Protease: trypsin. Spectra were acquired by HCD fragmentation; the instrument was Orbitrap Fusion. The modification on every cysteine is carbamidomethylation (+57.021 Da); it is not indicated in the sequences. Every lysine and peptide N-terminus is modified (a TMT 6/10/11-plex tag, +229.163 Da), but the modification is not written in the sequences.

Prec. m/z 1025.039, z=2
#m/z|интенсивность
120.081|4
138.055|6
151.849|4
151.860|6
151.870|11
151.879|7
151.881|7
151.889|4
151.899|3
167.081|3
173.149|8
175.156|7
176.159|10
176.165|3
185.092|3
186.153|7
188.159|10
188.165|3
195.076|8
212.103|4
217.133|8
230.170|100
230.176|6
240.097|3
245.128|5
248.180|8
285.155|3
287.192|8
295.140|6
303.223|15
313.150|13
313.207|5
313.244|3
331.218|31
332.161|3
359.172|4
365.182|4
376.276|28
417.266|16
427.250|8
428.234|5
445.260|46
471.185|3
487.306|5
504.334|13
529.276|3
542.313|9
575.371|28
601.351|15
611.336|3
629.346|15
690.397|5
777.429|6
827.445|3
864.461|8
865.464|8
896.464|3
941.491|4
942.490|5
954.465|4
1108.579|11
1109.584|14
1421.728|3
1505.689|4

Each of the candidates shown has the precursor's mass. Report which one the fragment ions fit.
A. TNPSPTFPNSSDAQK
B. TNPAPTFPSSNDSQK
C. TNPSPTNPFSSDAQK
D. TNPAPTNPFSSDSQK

C: TNPSPTNPFSSDAQK.

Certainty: confident, 99%
Annotated peaks: imm. F = 120.081, internal PS-18 = 167.081, internal PS = 185.092, internal NP = 212.103, internal PF-28 = 217.133, intact tag = 230.170, internal PF = 245.128, internal PTN-18 = 295.140, a1 = 303.223, internal PTN = 313.150, b1 = 331.218, internal PFS = 332.161, internal NPF = 359.172, y1 = 376.276, a2 = 417.266, b2-18 = 427.250, b2-17 = 428.234, b2 = 445.260, y2-17 = 487.306, y2 = 504.334, b3 = 542.313, y3 = 575.371, a4 = 601.351, b4-18 = 611.336, b4 = 629.346, y4 = 690.397, y5 = 777.429, b6 = 827.445, y6 = 864.461, y6+i = 865.464, b7 = 941.491, y8 = 1108.579, y8+i = 1109.584